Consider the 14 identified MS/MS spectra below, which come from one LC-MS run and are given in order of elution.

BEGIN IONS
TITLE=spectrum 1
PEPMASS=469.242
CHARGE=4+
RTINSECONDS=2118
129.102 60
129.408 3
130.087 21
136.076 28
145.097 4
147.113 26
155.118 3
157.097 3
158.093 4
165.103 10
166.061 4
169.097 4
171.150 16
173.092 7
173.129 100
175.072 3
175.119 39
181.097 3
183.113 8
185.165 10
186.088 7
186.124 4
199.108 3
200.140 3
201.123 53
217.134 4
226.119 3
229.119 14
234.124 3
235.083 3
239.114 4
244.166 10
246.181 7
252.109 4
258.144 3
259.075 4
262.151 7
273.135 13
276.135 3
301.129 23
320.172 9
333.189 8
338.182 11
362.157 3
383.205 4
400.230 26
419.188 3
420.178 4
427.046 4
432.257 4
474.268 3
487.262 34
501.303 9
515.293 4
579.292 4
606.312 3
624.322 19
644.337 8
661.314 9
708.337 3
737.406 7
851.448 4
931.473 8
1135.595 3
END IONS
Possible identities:
#1 SIHYHTVNANLHSPQR: 0.99
PTMs: none; Elemental formula: C81H124N28O24
Marked peaks:
136.076 imm(Y)
158.093 y1-NH3
173.129 a2
175.119 y1
183.113 b2-H2O
186.088 internal NA
201.123 b2
226.119 internal PQ
239.114 internal HT
273.135 internal HY-CO
301.129 internal HY
320.172 b3-H2O
338.182 b3
383.205 y3-NH3
400.230 y3
487.262 y4
606.312 y5-H2O
624.322 y5
737.406 y6
851.448 y7
1135.595 y10

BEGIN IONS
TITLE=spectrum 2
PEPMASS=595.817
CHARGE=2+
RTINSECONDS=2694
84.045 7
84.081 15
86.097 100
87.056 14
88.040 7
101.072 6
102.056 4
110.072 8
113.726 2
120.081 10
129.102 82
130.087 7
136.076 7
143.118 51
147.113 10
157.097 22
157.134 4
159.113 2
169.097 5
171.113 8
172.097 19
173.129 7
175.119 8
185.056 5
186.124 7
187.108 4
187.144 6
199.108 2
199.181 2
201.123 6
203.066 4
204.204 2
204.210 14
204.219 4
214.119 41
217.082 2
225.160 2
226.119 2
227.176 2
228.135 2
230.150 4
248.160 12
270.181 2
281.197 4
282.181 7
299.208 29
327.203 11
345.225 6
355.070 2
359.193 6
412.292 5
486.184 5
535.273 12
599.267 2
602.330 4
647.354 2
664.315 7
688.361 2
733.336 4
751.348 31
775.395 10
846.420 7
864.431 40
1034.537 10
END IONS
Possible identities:
#1 GVGIISEGTETK: 0.99
PTMs: none; Elemental formula: C50H87N13O20
Marked peaks:
84.045 imm(E-H2O)
84.081 imm(K-NH3)
86.097 imm(L/I)
102.056 imm(E)
129.102 a2
130.087 y1-NH3
143.118 internal GI-CO
147.113 y1
157.097 b2
171.113 internal GI
173.129 internal IS-CO
186.124 a3
199.181 internal II-CO
201.123 internal IS
214.119 b3
217.082 internal SE
227.176 internal II
230.150 y2-H2O
248.160 y2
270.181 internal VGI
299.208 a4
327.203 b4
359.193 y3-H2O
535.273 y5
664.315 y6
733.336 y7-H2O
751.348 y7
846.420 y8-H2O
864.431 y8
1034.537 y10

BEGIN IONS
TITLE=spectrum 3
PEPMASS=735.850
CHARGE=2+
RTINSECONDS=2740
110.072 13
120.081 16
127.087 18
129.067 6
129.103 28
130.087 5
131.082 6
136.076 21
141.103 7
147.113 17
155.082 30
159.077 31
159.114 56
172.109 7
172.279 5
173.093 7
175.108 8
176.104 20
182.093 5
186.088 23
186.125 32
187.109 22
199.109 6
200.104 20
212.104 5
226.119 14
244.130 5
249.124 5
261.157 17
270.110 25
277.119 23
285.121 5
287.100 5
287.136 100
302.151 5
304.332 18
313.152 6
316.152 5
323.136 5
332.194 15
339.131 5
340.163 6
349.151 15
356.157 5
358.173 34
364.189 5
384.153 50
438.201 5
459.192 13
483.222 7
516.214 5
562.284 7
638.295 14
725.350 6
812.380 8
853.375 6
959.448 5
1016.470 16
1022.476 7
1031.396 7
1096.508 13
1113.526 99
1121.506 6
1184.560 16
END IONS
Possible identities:
#1 TGQAPGFSYTEANK: 0.99
PTMs: none; Elemental formula: C64H95N17O23
Marked peaks:
120.081 imm(F)
127.087 internal PG-CO
129.103 y1-H2O
130.087 y1-NH3
131.082 a2
136.076 imm(Y)
147.113 y1
155.082 internal PG
159.077 b2
172.109 internal QA-CO
186.088 internal GQ
200.104 internal QA
226.119 internal APG
244.130 y2-NH3
261.157 y2
270.110 b3-NH3
287.136 b3
302.151 internal PGF
332.194 y3
340.163 b4-H2O
358.173 b4
438.201 b5-NH3
562.284 y5
725.350 y6
812.380 y7
959.448 y8
1016.470 y9
1096.508 y10-NH3
1113.526 y10
1184.560 y11

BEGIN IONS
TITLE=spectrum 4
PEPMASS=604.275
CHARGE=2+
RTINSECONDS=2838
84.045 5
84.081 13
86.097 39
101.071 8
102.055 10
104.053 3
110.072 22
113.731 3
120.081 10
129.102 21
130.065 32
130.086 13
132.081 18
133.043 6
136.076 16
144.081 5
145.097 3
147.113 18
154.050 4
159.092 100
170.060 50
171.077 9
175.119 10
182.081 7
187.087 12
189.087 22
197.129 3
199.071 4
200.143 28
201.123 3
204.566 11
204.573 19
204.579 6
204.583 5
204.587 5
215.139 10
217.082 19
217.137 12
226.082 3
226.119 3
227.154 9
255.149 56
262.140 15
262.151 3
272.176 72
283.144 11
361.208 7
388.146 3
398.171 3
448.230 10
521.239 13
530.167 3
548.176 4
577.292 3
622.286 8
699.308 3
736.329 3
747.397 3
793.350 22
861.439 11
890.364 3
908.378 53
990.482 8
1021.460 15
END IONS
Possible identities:
#1 WLDGNTC(cam)VDK: 0.99
PTMs: carbamidomethylation on C7; Elemental formula: C51H78N14O18S
Marked peaks:
84.081 imm(K-NH3)
86.097 imm(L/I)
129.102 y1-H2O
130.086 y1-NH3
133.043 imm(C(cam))
147.113 y1
159.092 imm(W)
262.140 y2
272.176 a2
361.208 y3
388.146 internal DGNT
521.239 y4
622.286 y5
736.329 y6
793.350 y7
890.364 y8-H2O
908.378 y8
1021.460 y9

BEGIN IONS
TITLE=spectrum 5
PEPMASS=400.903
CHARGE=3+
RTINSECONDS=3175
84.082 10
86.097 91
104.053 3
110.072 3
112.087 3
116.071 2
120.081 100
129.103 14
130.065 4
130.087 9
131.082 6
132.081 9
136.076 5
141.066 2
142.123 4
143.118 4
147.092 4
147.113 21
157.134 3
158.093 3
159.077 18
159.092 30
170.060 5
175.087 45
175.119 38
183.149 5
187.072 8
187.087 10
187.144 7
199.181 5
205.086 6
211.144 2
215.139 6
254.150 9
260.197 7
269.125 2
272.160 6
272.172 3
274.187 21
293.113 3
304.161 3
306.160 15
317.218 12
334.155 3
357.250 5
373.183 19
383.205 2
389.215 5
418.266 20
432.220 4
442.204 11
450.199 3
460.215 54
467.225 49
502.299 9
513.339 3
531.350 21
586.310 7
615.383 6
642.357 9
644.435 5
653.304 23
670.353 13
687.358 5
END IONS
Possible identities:
#1 RTDSPLLTGLK: 0.99
PTMs: none; Elemental formula: C52H93N15O17
Marked peaks:
84.082 imm(K-NH3)
86.097 imm(L/I)
112.087 imm(R-NH3)
129.103 y1-H2O
130.087 y1-NH3
147.113 y1
254.150 internal LTG-H2O
260.197 y2
272.160 internal LTG
317.218 y3
373.183 b3
418.266 y4
432.220 a4
442.204 b4-H2O
460.215 b4
513.339 y5-H2O
531.350 y5
642.357 a6
644.435 y6
670.353 b6

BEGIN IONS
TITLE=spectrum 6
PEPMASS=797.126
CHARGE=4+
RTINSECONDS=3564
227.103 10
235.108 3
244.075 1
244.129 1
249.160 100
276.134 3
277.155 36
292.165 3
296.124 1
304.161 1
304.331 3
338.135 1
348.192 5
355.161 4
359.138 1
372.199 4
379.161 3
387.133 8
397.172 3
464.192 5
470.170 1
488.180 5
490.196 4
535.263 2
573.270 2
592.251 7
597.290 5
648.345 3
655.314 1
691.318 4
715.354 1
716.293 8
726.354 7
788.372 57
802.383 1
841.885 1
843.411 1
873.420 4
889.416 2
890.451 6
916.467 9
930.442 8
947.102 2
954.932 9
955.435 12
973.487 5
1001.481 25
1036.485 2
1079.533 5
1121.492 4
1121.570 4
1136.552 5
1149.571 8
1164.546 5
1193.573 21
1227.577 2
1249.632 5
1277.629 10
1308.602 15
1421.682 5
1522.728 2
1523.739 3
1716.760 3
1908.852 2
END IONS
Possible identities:
#1 LYASGRPEQFQPEC(cam)TLDGGYKPVQC(cam)ER: 0.99
PTMs: carbamidomethylation on C14 and carbamidomethylation on C25; Elemental formula: C137H209N39O45S2
Marked peaks:
227.103 internal PE
235.108 internal YA
249.160 a2
276.134 internal QF
277.155 b2
292.165 internal YK
304.161 y2
348.192 b3
355.161 internal PEQ
372.199 internal ASGR
379.161 internal YASG
387.133 internal PEC(cam)
464.192 y3
488.180 internal PEC(cam)T
490.196 internal C(cam)TLD
592.251 y4
597.290 y10^2
648.345 b6
691.318 y5
716.293 internal PEC(cam)TLD
788.372 y6
841.885 y14^2
916.467 y7
930.442 b16-H2O^2
954.932 y16^2
955.435 y16^2 iso1
1079.533 y8
1121.570 a10
1136.552 y9
1149.571 b10
1193.573 y10
1249.632 a11
1277.629 b11
1308.602 y11
1421.682 y12
1522.728 y13
1523.739 y13 iso1
1908.852 y16

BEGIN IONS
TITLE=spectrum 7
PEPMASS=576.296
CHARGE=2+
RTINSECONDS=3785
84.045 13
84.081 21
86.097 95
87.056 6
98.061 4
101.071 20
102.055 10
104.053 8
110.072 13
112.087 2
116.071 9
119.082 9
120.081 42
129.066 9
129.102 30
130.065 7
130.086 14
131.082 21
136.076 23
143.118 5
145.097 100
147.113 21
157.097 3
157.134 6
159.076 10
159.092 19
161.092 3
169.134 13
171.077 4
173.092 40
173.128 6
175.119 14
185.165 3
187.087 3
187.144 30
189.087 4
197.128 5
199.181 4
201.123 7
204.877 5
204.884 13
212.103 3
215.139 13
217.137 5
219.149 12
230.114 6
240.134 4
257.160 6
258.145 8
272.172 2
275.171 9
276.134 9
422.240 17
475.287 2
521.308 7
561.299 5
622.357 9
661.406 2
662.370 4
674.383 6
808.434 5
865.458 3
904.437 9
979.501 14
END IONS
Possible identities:
#1 TAGGGWTVFQK: 0.99
PTMs: none; Elemental formula: C53H78N14O15
Marked peaks:
84.045 imm(Q-NH3)
84.081 imm(K-NH3)
101.071 imm(Q)
120.081 imm(F)
129.102 y1-H2O
130.086 y1-NH3
145.097 a2
147.113 y1
159.092 imm(W)
173.092 b2
212.103 b3-H2O
230.114 b3
257.160 y2-H2O
258.145 y2-NH3
275.171 y2
422.240 y3
521.308 y4
622.357 y5
808.434 y6
865.458 y7
979.501 y9

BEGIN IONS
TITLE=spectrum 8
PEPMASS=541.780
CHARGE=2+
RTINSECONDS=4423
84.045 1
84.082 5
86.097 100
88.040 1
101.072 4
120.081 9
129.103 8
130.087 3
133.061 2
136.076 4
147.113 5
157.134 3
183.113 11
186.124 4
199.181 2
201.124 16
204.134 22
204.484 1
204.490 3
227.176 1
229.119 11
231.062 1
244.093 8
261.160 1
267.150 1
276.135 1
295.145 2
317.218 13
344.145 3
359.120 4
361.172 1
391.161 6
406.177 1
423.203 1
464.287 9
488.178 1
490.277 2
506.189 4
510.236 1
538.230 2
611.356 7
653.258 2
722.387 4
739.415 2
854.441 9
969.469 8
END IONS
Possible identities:
#1 LDDQFFLGK: 0.99
PTMs: none; Elemental formula: C51H75N11O15
Marked peaks:
84.045 imm(Q-NH3)
84.082 imm(K-NH3)
86.097 imm(L/I)
88.040 imm(D)
101.072 imm(Q)
120.081 imm(F)
129.103 y1-H2O
130.087 y1-NH3
147.113 y1
186.124 y2-H2O
201.124 a2
204.134 y2
229.119 b2
231.062 internal DD
244.093 internal DQ
261.160 internal FL
267.150 internal FF-CO
276.135 internal QF
295.145 internal FF
317.218 y3
344.145 b3
359.120 internal DDQ
391.161 internal DQF
423.203 internal QFF
464.287 y4
506.189 internal DDQF
538.230 internal DQFF
611.356 y5
722.387 y6-NH3
739.415 y6
854.441 y7
969.469 y8

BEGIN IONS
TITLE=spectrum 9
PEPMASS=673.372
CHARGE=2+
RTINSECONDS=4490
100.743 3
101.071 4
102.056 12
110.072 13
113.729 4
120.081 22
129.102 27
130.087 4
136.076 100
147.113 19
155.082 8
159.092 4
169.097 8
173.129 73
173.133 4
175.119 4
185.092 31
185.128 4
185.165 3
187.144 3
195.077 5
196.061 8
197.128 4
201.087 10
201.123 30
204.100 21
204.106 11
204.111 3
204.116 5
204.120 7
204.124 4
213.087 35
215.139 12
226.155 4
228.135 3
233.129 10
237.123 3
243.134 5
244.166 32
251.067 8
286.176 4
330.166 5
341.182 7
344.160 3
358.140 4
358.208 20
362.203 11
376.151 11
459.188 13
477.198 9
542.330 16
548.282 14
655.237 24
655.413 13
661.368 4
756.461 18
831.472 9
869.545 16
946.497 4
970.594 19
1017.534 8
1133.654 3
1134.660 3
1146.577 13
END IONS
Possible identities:
#1 DPYTLTIALNPK: 0.99
PTMs: none; Elemental formula: C62H100N14O19
Marked peaks:
129.102 y1-H2O
130.087 y1-NH3
136.076 imm(Y)
147.113 y1
185.092 a2
185.128 internal IA
187.144 internal TL-CO
195.077 b2-H2O
197.128 internal TL-H2O
213.087 b2
215.139 internal TL
226.155 y2-H2O
228.135 internal LN
244.166 y2
286.176 internal TIA
341.182 y3-NH3
358.140 b3-H2O
358.208 y3
376.151 b3
459.188 b4-H2O
477.198 b4
542.330 y5
655.413 y6
756.461 y7
869.545 y8
970.594 y9
1133.654 y10
1134.660 y10 iso1
Likely interfering peptide: SIEADGLLWGASK (2+), giving b2 201.123, b3 330.166, y4 362.203, y5 548.282, y6 661.368, y8 831.472, y9 946.497, y10 1017.534, y11 1146.577

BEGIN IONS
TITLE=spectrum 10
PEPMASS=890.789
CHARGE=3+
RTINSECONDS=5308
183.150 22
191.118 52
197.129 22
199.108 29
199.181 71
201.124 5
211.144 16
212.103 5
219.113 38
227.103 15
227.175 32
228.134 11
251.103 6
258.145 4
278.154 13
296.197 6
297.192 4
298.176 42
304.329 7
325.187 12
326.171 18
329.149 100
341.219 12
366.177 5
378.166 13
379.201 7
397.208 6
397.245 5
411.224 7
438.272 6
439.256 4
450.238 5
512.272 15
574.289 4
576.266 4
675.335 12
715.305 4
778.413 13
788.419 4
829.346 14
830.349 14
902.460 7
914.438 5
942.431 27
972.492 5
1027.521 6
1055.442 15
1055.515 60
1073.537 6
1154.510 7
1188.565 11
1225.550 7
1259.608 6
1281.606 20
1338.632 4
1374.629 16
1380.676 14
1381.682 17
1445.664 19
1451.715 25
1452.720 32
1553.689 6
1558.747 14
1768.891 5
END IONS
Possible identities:
#1 TPVVDYLNPIIADADTGHGGLTATMK: 0.99
PTMs: none; Elemental formula: C117H188N30O39S
Marked peaks:
199.108 b2
228.134 internal GGL
278.154 y2
296.197 internal PVV
298.176 b3
325.187 internal LNP
378.166 internal VDY
379.201 y3
397.245 b4
411.224 internal PVVD
438.272 internal LNPI
450.238 y4
512.272 b5
574.289 internal PVVDY
675.335 b6
778.413 y8
788.419 b7
902.460 b8
972.492 y10
1073.537 y11
1188.565 y12
1259.608 y13
1374.629 y14
1445.664 y15
1558.747 y16
1768.891 y18

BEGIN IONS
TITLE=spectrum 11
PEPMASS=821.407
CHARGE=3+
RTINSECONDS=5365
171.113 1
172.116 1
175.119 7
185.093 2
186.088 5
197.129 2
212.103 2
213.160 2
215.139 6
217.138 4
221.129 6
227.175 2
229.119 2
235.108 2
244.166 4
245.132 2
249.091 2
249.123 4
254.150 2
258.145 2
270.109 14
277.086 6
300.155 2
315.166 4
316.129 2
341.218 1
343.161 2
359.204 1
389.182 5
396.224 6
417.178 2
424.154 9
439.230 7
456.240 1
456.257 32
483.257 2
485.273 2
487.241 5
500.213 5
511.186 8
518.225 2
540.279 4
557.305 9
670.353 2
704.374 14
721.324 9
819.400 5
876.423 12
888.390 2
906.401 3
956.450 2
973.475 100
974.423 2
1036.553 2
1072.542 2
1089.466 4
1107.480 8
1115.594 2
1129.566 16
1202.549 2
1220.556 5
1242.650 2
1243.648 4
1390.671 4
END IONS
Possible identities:
#1 M(ox)EFSPIGQGSGLLGVPGDFTPPSR: 0.99
PTMs: oxidation on M1; Elemental formula: C109H168N28O35S
Marked peaks:
171.113 internal IG
175.119 y1
185.093 internal SP
186.088 internal GQ
197.129 internal VP
221.129 internal FT-CO
227.175 internal LL
235.108 internal FS
249.091 a2
249.123 internal FT
254.150 internal GVP
258.145 internal SGL
270.109 internal PGD
277.086 b2
315.166 internal GSGL
341.218 internal GLLG
359.204 y3
396.224 internal PIGQ
417.178 internal PGDF
424.154 b3
439.230 y4-NH3
456.257 y4
487.241 y9^2
511.186 b4
518.225 internal PGDFT
540.279 y5-NH3
557.305 y5
704.374 y6
721.324 b6
819.400 y7
876.423 y8
888.390 b8-H2O
906.401 b8
956.450 y9-NH3
973.475 y9
1072.542 y10
1089.466 b11-H2O
1107.480 b11
1129.566 y11
1202.549 b12-H2O
1220.556 b12
1242.650 y12
1390.671 b14

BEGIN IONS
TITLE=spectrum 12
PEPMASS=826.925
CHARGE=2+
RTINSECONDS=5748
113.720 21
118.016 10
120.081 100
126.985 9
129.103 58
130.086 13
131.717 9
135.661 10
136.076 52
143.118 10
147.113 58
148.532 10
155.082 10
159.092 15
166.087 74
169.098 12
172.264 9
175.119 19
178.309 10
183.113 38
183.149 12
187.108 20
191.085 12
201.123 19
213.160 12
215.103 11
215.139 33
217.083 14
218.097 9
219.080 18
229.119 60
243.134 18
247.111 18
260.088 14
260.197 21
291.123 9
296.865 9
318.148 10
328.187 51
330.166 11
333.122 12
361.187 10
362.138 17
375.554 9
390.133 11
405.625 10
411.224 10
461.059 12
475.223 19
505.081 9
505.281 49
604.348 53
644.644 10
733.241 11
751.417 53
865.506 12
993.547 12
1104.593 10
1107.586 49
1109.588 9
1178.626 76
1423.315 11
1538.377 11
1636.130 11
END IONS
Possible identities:
#1 LDVM(ox)ANELFVNMLK: 0.99
PTMs: oxidation on M4; Elemental formula: C73H121N17O22S2
Marked peaks:
120.081 imm(F)
129.103 y1-H2O
130.086 y1-NH3
147.113 y1
187.108 internal DV-CO
191.085 internal M(ox)A-CO
201.123 a2
215.103 internal DV
215.139 internal EL-CO
219.080 internal M(ox)A
229.119 b2
243.134 internal EL
247.111 internal VM(ox)
260.197 y2
318.148 internal VM(ox)A
328.187 b3
333.122 internal M(ox)AN
361.187 internal FVN
362.138 internal DVM(ox)
411.224 b4-CH4SO
475.223 b4
505.281 y4
604.348 y5
751.417 y6
993.547 y8
1107.586 y9
1178.626 y10

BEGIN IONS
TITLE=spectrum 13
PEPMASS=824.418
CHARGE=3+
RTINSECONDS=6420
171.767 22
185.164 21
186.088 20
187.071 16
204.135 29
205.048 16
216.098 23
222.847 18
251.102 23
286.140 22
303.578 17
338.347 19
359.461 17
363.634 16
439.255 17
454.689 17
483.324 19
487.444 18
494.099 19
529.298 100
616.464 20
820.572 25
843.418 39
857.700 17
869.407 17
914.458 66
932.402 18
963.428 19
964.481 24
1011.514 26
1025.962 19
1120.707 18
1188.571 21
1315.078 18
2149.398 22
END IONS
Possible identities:
#1 GLDYYTGVIYEAVLAGEQPDLGK: 0.90
PTMs: none; Elemental formula: C113H171N25O37
Marked peaks:
204.135 y2
286.140 b3
529.298 y5
843.418 y8
869.407 b8
914.458 y9
964.481 b9-H2O

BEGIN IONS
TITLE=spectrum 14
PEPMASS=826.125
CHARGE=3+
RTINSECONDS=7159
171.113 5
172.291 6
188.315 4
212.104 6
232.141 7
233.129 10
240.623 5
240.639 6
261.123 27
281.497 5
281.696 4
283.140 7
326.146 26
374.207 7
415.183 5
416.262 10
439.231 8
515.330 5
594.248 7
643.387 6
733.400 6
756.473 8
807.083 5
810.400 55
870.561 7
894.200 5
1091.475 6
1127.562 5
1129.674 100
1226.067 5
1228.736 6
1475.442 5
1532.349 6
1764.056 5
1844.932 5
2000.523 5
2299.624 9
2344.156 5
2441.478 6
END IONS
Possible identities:
#1 IGEDPQGIPNNLVPYILQVAIGR: 0.90
PTMs: none; Elemental formula: C112H182N30O33
Marked peaks:
171.113 b2
212.104 internal PN
232.141 y2
233.129 internal PY-CO
261.123 internal PY
283.140 internal PQG
326.146 internal PNN
374.207 internal PYI
415.183 b4
416.262 y4
439.231 internal IPNN
515.330 y5
643.387 y6
756.473 y7
810.400 b8
1129.674 y10
1228.736 y11

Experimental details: Digestion was done with trypsin. Acquisition was done on Q Exactive.